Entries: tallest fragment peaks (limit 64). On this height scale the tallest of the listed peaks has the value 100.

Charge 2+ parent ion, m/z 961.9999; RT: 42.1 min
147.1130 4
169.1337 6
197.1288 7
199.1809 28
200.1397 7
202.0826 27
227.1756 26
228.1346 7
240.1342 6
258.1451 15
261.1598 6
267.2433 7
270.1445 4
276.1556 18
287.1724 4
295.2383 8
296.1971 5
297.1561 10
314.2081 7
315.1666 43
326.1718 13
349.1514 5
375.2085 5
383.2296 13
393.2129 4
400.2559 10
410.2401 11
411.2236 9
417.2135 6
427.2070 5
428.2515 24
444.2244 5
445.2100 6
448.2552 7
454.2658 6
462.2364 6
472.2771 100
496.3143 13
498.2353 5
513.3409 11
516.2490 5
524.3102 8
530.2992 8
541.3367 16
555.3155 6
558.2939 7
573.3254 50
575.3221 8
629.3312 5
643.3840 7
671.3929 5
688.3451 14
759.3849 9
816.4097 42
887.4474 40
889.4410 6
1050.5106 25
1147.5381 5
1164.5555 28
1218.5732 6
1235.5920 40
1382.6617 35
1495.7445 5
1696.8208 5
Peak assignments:
- y1, 147.1130
- y2, 276.1556
- y4, 472.2771
- y5, 573.3254
- y6, 688.3451
- y7, 759.3849
- y8, 816.4097
- y9, 887.4474
- y9^2+, 444.2244
- y10, 1050.5106
- y11, 1164.5555
- y12, 1235.5920
- y13, 1382.6617
- y14, 1495.7445
- y16, 1696.8208
- b2, 227.1756
- b3, 314.2081
- b4, 428.2515
- b5, 541.3367
- y2-H2O, 258.1451
- y4-H2O, 454.2658
- y5-H2O, 555.3155
- y11-NH3, 1147.5381
- y12-NH3, 1218.5732
- b3-H2O, 296.1971
- b4-H2O, 410.2401
- b4-NH3, 411.2236
- b5-NH3, 524.3102
- a2, 199.1809
- a4, 400.2559
- a5, 513.3409
- int. PV-CO, 169.1337
- int. PV, 197.1288
- int. NL-CO, 200.1397
- int. SN, 202.0826
- int. NL, 228.1346
- int. LF, 261.1598
- int. LSN-H2O, 297.1561
- int. LSN, 315.1666
- int. PVE, 326.1718
- int. ANY, 349.1514
- int. SNLF, 462.2364
Assignment: LLSNLFANYAGADTPVEK 99%
Mods: none | Calculated mass: 1921.9785 Da | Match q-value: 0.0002 | Neutral mass: 1921.985 Da | Stretches of unproven order: P15-V16

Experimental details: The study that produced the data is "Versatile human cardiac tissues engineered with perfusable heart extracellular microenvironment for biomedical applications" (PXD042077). The sample material stems from Sus scrofa domesticus. Sample details: material: decellularized heart extracellular matrix hydrogel. Digested with trypsin. Fragmentation: HCD; instrument: Q Exactive HF.